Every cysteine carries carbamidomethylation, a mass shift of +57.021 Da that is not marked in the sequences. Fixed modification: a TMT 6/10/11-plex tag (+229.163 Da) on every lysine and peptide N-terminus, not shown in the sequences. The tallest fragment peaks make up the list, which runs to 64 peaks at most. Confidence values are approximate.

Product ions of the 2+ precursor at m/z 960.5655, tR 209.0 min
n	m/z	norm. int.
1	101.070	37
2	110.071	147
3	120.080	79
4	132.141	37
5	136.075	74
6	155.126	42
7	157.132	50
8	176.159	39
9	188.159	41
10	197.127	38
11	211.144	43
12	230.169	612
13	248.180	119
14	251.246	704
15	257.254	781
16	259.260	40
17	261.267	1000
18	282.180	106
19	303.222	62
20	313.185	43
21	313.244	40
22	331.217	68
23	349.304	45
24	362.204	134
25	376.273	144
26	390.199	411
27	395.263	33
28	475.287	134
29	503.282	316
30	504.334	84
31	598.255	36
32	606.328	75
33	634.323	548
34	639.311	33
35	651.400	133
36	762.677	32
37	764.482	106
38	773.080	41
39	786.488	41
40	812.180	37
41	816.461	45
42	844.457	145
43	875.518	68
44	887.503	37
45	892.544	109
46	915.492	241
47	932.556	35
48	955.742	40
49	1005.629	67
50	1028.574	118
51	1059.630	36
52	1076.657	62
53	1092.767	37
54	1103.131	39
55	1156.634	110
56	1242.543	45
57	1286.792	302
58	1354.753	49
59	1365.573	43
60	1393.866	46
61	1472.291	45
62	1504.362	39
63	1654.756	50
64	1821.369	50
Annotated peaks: [(376.273, "y(1) +K"), (504.334, "y(2) +Q"), (651.400, "y(3) +F"), (764.482, "y(4) +L"), (892.544, "y(5) +Q"), (1005.629, "y(6) +I"), (1076.657, "y(7) +A"), (1286.792, "y(9) +PI"), (390.199, "b(1) +C"), (503.282, "b(2) +L"), (634.323, "b(3) +M"), (844.457, "b(5) +PI"), (915.492, "b(6) +A"), (1028.574, "b(7) +I"), (1156.634, "b(8) +Q"), (875.518, "y(5)-NH3"), (1059.630, "y(7)-NH3"), (362.204, "a(1)"), (475.287, "a(2)"), (606.328, "a(3)"), (816.461, "a(5)"), (887.503, "a(6)"), (211.144, "int(PI)"), (282.180, "int(PIA)"), (313.185, "int(AIQ)"), (395.263, "int(PIAI)"), (101.070, "imm Q"), (120.080, "imm F"), (230.169, "intact tag")]
Proposed peptide: CLMPIAIQLFQK (prob. 0.99)
Modifications: only the fixed ones | Calculated mass: 1919.1142 Da | Mass error: +1.2 ppm | Intensity explained: 52% | Backbone bonds with an ion: 10 of 11 | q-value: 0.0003 | Measured neutral mass: 1919.116 Da | Residues whose order the peaks leave open: P4-I5

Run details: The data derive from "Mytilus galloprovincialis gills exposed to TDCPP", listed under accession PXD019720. Sample from Mytilus galloprovincialis. The peptides come from proteins digested with trypsin. The mass spectrometer was LTQ Orbitrap Elite.